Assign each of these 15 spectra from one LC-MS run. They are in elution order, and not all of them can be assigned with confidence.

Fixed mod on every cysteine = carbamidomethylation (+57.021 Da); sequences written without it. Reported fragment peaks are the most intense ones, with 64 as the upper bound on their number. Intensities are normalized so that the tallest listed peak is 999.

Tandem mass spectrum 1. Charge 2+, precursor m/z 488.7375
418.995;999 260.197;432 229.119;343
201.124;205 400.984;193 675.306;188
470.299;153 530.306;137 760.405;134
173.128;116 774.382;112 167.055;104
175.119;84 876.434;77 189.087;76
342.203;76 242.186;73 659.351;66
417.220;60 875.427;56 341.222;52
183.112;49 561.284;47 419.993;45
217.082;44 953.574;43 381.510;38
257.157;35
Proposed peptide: DTTEIQNR
Probability: 90%
Alternatives: -
Chemical formula: C38H65N13O17
Monoisotopic mass: 975.4621 Da
Cleavages seen: 5 of 7
Source protein: Serine--tRNA ligase (serS, O66647)
Residues: 69-76
Interpreted peaks:
175.119  y(1)
189.087  a(2)
217.082  b(2)
417.220  y(3)
530.306  y(4)
659.351  y(5)
760.405  y(6)

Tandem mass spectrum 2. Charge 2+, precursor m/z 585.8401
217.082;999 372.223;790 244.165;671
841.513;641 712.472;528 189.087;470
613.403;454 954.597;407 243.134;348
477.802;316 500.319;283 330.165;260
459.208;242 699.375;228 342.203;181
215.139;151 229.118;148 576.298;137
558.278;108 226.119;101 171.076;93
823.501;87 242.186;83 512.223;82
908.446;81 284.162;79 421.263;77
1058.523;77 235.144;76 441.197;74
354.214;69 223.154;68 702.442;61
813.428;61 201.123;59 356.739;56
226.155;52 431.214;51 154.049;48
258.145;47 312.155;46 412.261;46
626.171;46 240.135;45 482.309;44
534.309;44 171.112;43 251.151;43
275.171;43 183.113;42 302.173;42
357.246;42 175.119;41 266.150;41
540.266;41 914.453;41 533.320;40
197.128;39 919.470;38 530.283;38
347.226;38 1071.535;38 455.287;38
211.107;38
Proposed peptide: SELEVIKPQK
Probability: 99%
Alternatives: -
Chemical formula: C52H91N13O17
Monoisotopic mass: 1169.6656 Da
Cleavages seen: 7 of 9
Source protein: Acetolactate synthase small subunit (ilvH, O67703)
Residues: 8-17
Interpreted peaks:
189.087  a(2)
201.123  int EV-CO
211.107  int EV-H2O
215.139  int EL-CO
217.082  b(2)
226.119  int PQ
226.155  int KP
229.118  int EV
242.186  int IK
243.134  int EL
258.145  y(2)-NH3
275.171  y(2)
302.173  a(3)
312.155  b(3)-H2O
330.165  b(3)
342.203  int LEV
354.214  y(3)-H2O
356.739  y(6) 2+
372.223  y(3)
421.263  y(7) 2+
431.214  a(4)
441.197  b(4)-H2O
455.287  int LEVI
459.208  b(4)
477.802  y(8) 2+
482.309  y(4)-H2O
500.319  y(4)
530.283  a(5)
533.320  y(9)-H2O 2+
540.266  b(5)-H2O
558.278  b(5)
613.403  y(5)
712.472  y(6)
823.501  y(7)-H2O
841.513  y(7)
954.597  y(8)

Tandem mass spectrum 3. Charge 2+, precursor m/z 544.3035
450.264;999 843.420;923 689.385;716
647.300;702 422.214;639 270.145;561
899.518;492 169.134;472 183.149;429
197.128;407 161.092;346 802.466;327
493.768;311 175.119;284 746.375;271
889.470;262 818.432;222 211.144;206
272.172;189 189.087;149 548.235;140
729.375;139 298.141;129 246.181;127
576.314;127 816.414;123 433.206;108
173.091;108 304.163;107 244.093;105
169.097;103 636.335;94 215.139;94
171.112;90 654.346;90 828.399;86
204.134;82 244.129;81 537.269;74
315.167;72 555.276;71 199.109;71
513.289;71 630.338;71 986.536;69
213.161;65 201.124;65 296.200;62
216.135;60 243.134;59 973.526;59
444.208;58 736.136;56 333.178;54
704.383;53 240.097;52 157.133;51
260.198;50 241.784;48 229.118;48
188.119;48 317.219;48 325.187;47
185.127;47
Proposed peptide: TSPINETVVK
Probability: 98%
Alternatives: -
Chemical formula: C47H82N12O17
Monoisotopic mass: 1086.5921 Da
Cleavages seen: 4 of 9
Source protein: rRNA methylase (tsnR, O67731)
Residues: 129-138
Interpreted peaks:
161.092  a(2)
189.087  b(2)
246.181  y(2)
325.187  int PIN
444.208  int NETV
450.264  y(8) 2+
555.276  int PINET
654.346  int PINETV
689.385  y(6)
802.466  y(7)
899.518  y(8)

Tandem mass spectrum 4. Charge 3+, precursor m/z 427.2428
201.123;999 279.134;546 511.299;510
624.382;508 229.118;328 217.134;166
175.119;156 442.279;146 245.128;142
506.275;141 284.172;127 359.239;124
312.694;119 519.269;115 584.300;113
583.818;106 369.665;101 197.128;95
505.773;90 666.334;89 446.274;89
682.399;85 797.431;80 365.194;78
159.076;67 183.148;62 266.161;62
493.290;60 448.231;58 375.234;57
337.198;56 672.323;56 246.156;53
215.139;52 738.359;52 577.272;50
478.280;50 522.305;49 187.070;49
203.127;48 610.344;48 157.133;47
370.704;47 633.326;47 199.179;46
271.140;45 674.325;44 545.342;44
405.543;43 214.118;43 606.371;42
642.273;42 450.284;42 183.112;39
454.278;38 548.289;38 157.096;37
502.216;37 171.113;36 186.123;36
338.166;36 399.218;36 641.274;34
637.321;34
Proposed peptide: LGVNVDHVATVR
Probability: 90%
Alternatives: -
Chemical formula: C55H94N18O17
Monoisotopic mass: 1278.7044 Da
Cleavages seen: 9 of 11
Source protein: Pyridoxine 5'-phosphate synthase (pdxJ, O67417)
Residues: 3-14
Interpreted peaks:
171.113  b(2)
175.119  y(1)
375.234  y(3)
399.218  y(7) 2+
446.274  y(4)
505.773  y(9) 2+
545.342  y(5)
583.818  y(11) 2+
682.399  y(6)
797.431  y(7)

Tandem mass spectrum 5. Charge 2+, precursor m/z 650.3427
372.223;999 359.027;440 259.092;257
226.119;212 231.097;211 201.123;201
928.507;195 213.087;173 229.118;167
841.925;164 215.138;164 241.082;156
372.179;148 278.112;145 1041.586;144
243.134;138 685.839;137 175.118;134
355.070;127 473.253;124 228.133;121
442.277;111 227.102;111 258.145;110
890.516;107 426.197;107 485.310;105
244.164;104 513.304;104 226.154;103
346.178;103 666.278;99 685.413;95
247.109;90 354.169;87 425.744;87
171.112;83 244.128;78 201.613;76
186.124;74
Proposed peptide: EEIENSLLPQK
Probability: 99%
Alternatives: -
Chemical formula: C56H94N14O21
Monoisotopic mass: 1298.6718 Da
Cleavages seen: 5 of 10
Source protein: Polymerase nucleotidyl transferase domain-containing protein (aq_507, O66796)
Residues: 138-148
Interpreted peaks:
231.097  a(2)
241.082  b(2)-H2O
258.145  y(2)-NH3
259.092  b(2)
354.169  b(3)-H2O
372.179  b(3)
372.223  y(3)
485.310  y(4)
685.413  y(6)
928.507  y(8)
1041.586  y(9)

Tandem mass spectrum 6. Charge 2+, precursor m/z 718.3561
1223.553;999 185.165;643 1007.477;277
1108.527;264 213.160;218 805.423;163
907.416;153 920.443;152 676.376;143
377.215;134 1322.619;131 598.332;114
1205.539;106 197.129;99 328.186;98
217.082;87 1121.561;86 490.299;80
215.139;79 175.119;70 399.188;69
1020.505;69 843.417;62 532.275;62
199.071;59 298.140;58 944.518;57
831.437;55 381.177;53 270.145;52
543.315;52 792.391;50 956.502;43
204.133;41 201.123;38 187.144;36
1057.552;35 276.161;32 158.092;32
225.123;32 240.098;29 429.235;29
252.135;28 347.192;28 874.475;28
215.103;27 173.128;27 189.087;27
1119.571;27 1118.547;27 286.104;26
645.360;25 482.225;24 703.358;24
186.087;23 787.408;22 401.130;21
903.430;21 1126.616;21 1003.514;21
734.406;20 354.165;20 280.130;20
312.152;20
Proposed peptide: IVDTSDEWITTR
Probability: 99%
Alternatives: -
Chemical formula: C62H98N16O23
Monoisotopic mass: 1434.6991 Da
Cleavages seen: 10 of 11
Source protein: Beta-ketoacyl-[acyl-carrier-protein] synthase III (fabH, O67185)
Residues: 25-36
Interpreted peaks:
158.092  y(1)-NH3
175.119  y(1)
185.165  a(2)
187.144  int IT-CO
189.087  int TS
197.129  int IT-H2O
199.071  int DT-H2O
213.160  b(2)
215.103  int VD
215.139  int IT
217.082  int DT
328.186  b(3)
377.215  y(3)
429.235  b(4)
490.299  y(4)
676.376  y(5)
787.408  y(6)-H2O
805.423  y(6)
920.443  y(7)
1007.477  y(8)
1108.527  y(9)
1205.539  y(10)-H2O
1223.553  y(10)
1322.619  y(11)

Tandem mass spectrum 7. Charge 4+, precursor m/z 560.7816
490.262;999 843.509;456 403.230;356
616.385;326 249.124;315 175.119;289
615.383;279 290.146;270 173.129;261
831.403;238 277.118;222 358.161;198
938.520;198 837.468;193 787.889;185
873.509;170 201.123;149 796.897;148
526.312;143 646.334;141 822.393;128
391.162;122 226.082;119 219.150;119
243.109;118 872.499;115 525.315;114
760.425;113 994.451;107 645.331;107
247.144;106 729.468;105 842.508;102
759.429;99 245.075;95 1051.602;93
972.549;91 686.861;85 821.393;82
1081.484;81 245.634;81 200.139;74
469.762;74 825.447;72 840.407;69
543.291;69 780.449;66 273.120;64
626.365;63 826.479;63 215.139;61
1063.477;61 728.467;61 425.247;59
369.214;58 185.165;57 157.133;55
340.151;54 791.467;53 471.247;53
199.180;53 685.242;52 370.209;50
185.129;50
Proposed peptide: EDLIKPLVSHEESDSASLDR
Probability: 99%
Alternatives: -
Chemical formula: C94H154N26O37
Monoisotopic mass: 2239.0968 Da
Cleavages seen: 10 of 19
Source protein: Glutamate synthase [NADPH] large chain (gltB, O67512)
Residues: 256-275
Interpreted peaks:
175.119  y(1)
245.075  b(2)
245.634  y(4) 2+
273.120  y(2)-NH3
290.146  y(2)
340.151  b(3)-H2O
358.161  b(3)
403.230  y(3)
471.247  b(4)
490.262  y(4)
543.291  y(5)-H2O
686.861  b(12)-H2O 2+
787.889  b(14)-H2O 2+
791.467  b(7)-H2O
796.897  b(14) 2+
821.393  y(15) 2+
831.403  b(15)-H2O 2+
840.407  b(15) 2+
Probably co-isolated: FENIGAQLVK [z=2] - b(2) 277.118, b(3) 391.162, y(6) 615.383, y(7) 728.467, y(8) 842.508

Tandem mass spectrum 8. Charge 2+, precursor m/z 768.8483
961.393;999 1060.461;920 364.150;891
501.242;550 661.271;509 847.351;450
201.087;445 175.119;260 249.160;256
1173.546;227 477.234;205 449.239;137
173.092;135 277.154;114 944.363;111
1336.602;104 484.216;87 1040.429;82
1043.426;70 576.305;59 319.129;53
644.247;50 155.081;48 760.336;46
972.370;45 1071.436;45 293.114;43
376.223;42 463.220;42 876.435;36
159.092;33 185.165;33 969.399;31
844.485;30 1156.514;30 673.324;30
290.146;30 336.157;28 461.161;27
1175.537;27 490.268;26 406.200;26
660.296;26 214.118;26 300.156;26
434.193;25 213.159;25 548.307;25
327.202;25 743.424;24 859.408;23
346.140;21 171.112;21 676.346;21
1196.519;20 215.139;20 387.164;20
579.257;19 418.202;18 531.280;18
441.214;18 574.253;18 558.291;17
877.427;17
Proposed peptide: AEYIVNWCPNDR
Probability: 99%
Alternatives: -
Chemical formula: C67H97N19O21S
Monoisotopic mass: 1535.6827 Da
Cleavages seen: 9 of 11
Source protein: Valine--tRNA ligase (valS, O67411)
Residues: 169-180
Interpreted peaks:
159.092  imm W
173.092  a(2)
175.119  y(1)
185.165  int IV-CO
201.087  b(2)
213.159  int IV
214.118  int VN
249.160  int YI-CO
277.154  int YI
290.146  y(2)
293.114  int EY
327.202  int IVN
336.157  a(3)
346.140  b(3)-H2O
364.150  b(3)
376.223  int YIV
387.164  y(3)-NH3
406.200  int EYI
449.239  a(4)
461.161  int NWC
477.234  b(4)
484.216  y(4)-NH3
490.268  int YIVN
501.242  y(4)
548.307  a(5)
558.291  b(5)-H2O
576.305  b(5)
644.247  y(5)-NH3
660.296  y(10)-NH3 2+
661.271  y(5)
673.324  b(6)-NH3
760.336  parent-NH3 2+
847.351  y(6)
944.363  y(7)-NH3
961.393  y(7)
1043.426  y(8)-NH3
1060.461  y(8)
1156.514  y(9)-NH3
1173.546  y(9)
1336.602  y(10)

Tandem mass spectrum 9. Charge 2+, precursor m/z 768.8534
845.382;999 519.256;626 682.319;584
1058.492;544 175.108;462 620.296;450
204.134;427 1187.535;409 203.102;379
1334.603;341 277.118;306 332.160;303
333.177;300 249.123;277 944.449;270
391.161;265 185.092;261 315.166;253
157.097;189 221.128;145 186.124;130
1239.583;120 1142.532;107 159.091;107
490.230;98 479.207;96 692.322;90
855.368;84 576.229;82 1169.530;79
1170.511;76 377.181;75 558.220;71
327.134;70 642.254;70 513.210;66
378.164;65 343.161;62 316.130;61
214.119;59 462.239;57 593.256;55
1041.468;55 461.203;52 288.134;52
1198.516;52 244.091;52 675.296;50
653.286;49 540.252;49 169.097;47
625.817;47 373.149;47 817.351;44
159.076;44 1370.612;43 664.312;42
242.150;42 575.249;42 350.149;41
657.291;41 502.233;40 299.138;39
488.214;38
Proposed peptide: TTFENVYYWEGK
Probability: 99%
Alternatives: -
Chemical formula: C73H97N15O22
Monoisotopic mass: 1535.6933 Da
Cleavages seen: 9 of 11
Source protein: Isocitrate dehydrogenase [NADP] (icd, O67480)
Residues: 4-15
Interpreted peaks:
159.091  imm W
175.108  a(2)
185.092  b(2)-H2O
186.124  y(2)-H2O
203.102  b(2)
204.134  y(2)
214.119  int NV
221.128  int TF-CO
244.091  int EN
249.123  int TF
277.118  int FE
288.134  int WE-CO
299.138  int YY-CO
315.166  y(3)-H2O
316.130  int WE
327.134  int YY
332.160  b(3)-H2O
333.177  y(3)
343.161  int ENV
350.149  int YW
373.149  int WEG
377.181  int NVY
378.164  int TFE
391.161  int FEN
461.203  b(4)-H2O
490.230  int FENV
502.233  y(4)-NH3
513.210  int YYW
519.256  y(4)
575.249  b(5)-H2O
576.229  b(5)-NH3
593.256  b(5)
642.254  int YYWE
664.312  y(5)-H2O
675.296  b(6)-NH3
682.319  y(5)
692.322  b(6)
845.382  y(6)
944.449  y(7)
1041.468  y(8)-NH3
1058.492  y(8)
1169.530  y(9)-H2O
1170.511  y(9)-NH3
1187.535  y(9)
1334.603  y(10)

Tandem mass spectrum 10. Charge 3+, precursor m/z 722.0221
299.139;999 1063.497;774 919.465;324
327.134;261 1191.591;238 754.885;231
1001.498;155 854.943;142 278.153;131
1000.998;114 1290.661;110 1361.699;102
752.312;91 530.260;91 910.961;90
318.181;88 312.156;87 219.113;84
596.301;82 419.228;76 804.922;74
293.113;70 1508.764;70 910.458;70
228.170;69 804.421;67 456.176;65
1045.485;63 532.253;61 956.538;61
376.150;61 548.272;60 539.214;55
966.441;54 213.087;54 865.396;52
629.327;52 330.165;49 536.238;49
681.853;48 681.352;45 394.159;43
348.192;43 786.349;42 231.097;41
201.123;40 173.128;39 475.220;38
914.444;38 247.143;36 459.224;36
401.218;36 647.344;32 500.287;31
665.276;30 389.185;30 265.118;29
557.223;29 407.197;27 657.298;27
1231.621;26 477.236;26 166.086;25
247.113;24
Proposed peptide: YYETVFAVKPTLSEEEMK
Probability: 99%
Alternatives: -
Chemical formula: C99H150N20O32S
Monoisotopic mass: 2163.0446 Da
Cleavages seen: 16 of 17
Source protein: Small ribosomal subunit protein bS6 (rpsF, O66474)
Residues: 9-26
Interpreted peaks:
173.128  int TV-CO
201.123  int TV
213.087  int ET-H2O
219.113  int FA
228.170  int VK
231.097  int ET
247.143  int VF
265.118  int YE-CO
278.153  y(2)
293.113  int YE
299.139  a(2)
312.156  int ETV-H2O
318.181  int VFA
327.134  b(2)
330.165  int ETV
348.192  int TVF
376.150  int YET-H2O
389.185  y(3)-H2O
394.159  int YET
407.197  y(3)
419.228  int TVFA
456.176  b(3)
477.236  int ETVF
532.253  y(9) 2+
536.238  y(4)
539.214  b(4)-H2O
557.223  b(4)
596.301  y(10) 2+
665.276  y(5)
681.352  y(12) 2+
681.853  y(12) 2+ M+1
752.312  y(6)
754.885  y(13) 2+
804.421  y(14) 2+
804.922  y(14) 2+ M+1
854.943  y(15) 2+
865.396  y(7)
910.458  y(16)-H2O 2+
910.961  y(16)-H2O 2+ M+1
919.465  y(16) 2+
966.441  y(8)
1000.998  y(17) 2+
1001.498  y(17) 2+ M+1
1045.485  y(9)-H2O
1063.497  y(9)
1191.591  y(10)
1290.661  y(11)
1361.699  y(12)
1508.764  y(13)

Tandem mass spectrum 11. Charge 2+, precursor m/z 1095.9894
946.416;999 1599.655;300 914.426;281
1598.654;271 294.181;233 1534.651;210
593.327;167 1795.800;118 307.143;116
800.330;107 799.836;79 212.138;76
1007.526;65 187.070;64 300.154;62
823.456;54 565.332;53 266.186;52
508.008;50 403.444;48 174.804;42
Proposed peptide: GELPPVPM[Oxidation]EETVEETTECK
Probability: 60%
Alternatives: -
Interpreted peaks:
187.070  b(2)
294.181  int PPV
300.154  b(3)
307.143  y(2)
565.332  a(6)
593.327  b(6)
799.836  y(13) 2+
800.330  y(13) 2+ M+1
946.416  y(16) 2+
1534.651  y(13)-CH4SO
1598.654  y(13)
1599.655  y(13) M+1

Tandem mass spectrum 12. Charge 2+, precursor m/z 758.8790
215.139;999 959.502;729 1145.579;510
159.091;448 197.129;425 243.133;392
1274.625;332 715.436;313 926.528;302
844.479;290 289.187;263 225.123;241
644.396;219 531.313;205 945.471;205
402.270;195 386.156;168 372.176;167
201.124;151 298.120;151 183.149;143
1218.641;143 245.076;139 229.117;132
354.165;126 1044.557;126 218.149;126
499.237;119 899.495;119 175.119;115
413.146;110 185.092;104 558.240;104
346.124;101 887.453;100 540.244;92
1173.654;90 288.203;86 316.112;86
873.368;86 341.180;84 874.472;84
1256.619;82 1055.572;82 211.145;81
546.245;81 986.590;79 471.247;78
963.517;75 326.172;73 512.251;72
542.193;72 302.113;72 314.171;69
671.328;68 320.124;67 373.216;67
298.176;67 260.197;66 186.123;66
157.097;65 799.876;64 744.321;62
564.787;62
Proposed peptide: EIEWDEALEIAAK
Probability: 99%
Alternatives: -
Chemical formula: C68H105N15O24
Monoisotopic mass: 1515.7457 Da
Cleavages seen: 10 of 12
Source protein: DMSO reductase chain A (dmsA, O67280)
Residues: 119-131
Interpreted peaks:
159.091  imm W
201.124  y(2)-NH3
215.139  a(2)
218.149  y(2)
225.123  b(2)-H2O
243.133  b(2)
245.076  int DE
289.187  y(3)
302.113  int WD
314.171  int EAL
316.112  int DEA
354.165  b(3)-H2O
372.176  b(3)
402.270  y(4)
471.247  y(9)-H2O 2+
531.313  y(5)
540.244  b(4)-H2O
564.787  y(10)-NH3 2+
644.396  y(6)
715.436  y(7)
844.479  y(8)
873.368  b(7)
959.502  y(9)
1145.579  y(10)
1256.619  y(11)-H2O
1274.625  y(11)

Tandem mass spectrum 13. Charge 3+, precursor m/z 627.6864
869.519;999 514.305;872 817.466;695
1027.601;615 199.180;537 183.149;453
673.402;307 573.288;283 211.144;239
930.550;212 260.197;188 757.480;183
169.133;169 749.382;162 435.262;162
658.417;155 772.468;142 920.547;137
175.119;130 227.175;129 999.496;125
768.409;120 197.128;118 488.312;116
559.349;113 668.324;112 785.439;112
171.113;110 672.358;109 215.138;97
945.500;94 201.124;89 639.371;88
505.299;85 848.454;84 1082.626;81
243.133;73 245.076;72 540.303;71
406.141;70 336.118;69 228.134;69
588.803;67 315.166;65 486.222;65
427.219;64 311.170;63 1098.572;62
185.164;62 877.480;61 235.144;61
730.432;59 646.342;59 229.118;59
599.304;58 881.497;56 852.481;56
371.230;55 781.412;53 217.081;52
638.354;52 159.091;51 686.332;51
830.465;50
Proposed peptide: AVEDALSINVPVNASLLR
Probability: 99%
Alternatives: -
Chemical formula: C82H141N23O27
Monoisotopic mass: 1880.0367 Da
Cleavages seen: 11 of 17
Source protein: Hydrogenase large subunit (mbhL2, O67092)
Residues: 74-91
Interpreted peaks:
171.113  b(2)
175.119  y(1)
311.170  int NVP
315.166  int SIN
435.262  y(8) 2+
486.222  b(5)
488.312  y(4)
559.349  y(5)
599.304  b(6)
668.324  b(7)-H2O
673.402  y(6)
686.332  b(7)
772.468  y(7)
781.412  b(8)-H2O
852.481  y(8)-NH3
869.519  y(8)
1082.626  y(10)
Probably co-isolated: LIPLSELVEIK [z=2] - b(2) 227.175, y(2) 260.197, y(6) 730.432, y(7) 817.466, y(8) 930.550, y(9) 1027.601

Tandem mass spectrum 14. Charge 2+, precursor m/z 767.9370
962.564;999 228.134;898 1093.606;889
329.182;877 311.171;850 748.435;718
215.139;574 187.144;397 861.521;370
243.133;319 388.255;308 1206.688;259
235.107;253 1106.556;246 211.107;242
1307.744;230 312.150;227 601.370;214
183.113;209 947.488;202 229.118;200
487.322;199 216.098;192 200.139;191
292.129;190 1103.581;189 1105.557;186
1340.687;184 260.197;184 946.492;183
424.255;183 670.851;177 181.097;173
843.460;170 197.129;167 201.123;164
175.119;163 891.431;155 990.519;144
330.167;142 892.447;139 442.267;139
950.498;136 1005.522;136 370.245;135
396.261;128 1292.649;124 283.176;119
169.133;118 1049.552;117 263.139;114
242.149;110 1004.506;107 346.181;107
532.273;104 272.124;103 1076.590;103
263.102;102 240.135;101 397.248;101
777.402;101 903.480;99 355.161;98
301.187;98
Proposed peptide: LNTLMTLFNVQIK
Probability: 99%
Alternatives: -
Chemical formula: C70H119N17O19S
Monoisotopic mass: 1533.8589 Da
Cleavages seen: 10 of 12
Source protein: Protein translocase subunit SecA (secA, O67718)
Residues: 909-921
Interpreted peaks:
187.144  int TL-CO
197.129  int TL-H2O
200.139  a(2)
211.107  b(2)-NH3
215.139  int TL
216.098  int NT
228.134  b(2)
242.149  int QI
260.197  y(2)
301.187  a(3)
311.171  b(3)-H2O
329.182  b(3)
346.181  int TLM
370.245  y(3)-H2O
388.255  y(3)
424.255  b(4)-H2O
442.267  b(4)
487.322  y(4)
601.370  y(5)
748.435  y(6)
861.521  y(7)
962.564  y(8)
1076.590  y(9)-NH3
1093.606  y(9)
1206.688  y(10)
1307.744  y(11)

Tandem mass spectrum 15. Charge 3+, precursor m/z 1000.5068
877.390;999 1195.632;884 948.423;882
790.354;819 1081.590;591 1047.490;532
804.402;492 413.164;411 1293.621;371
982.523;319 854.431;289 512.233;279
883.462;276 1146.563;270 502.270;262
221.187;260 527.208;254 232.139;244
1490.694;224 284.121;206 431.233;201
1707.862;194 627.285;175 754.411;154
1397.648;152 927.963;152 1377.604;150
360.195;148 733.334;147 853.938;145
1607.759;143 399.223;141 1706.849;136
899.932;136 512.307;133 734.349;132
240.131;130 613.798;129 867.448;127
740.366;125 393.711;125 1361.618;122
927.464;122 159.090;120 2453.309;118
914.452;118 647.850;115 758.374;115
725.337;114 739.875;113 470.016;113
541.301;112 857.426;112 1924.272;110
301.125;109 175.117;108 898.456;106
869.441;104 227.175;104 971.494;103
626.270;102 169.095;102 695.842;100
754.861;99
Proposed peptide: HYLGGLIEVVNPDAEVFVVASGCAAAQGR
Probability: 99%
Alternatives: -
Chemical formula: C132H207N37O41S
Monoisotopic mass: 2998.4971 Da
Cleavages seen: 20 of 28
Source protein: Ferredoxin oxidoreductase alpha subunit (forA2, O67229)
Residues: 262-290
Interpreted peaks:
175.117  y(1)
227.175  int LI
232.139  y(2)
284.121  int PDA
301.125  b(2)
360.195  y(3)
413.164  int PDAE
431.233  y(4)
502.270  y(5)
512.233  int PDAEV
541.301  b(10) 2+
695.842  b(13)-NH3 2+
733.334  y(7)
739.875  b(14) 2+
754.411  b(7)
790.354  y(8)
804.402  b(15) 2+
853.938  b(16) 2+
877.390  y(9)
883.462  b(8)
927.464  b(17) 2+
927.963  b(17) 2+ M+1
948.423  y(10)
982.523  b(9)
1047.490  y(11)
1081.590  b(10)
1146.563  y(12)
1195.632  b(11)
1293.621  y(13)
1706.849  b(16)
1707.862  b(16) M+1

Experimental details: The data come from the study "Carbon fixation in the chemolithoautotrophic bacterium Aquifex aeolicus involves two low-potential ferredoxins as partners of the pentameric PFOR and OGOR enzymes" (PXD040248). The biological material was derived from Aquifex aeolicus. Cells lysed, total soluble and membrane proteins solubilised in 5% SDS, trypsin digested on S-Trap micro columns; nano-LC C18 (EASY-spray) on Q Exactive Plus, top-10 data-dependent acquisition, Proteome Discoverer/Sequest search. Sample conditions: strain: VF5; material: cells; medium: SME mineral medium with thiosulfate under H2/CO2; time: late exponential phase; extract: total protein extract (5% SDS), S-Trap digestion. Proteins were cut into peptides with trypsin. Ion dissociation was performed by HCD.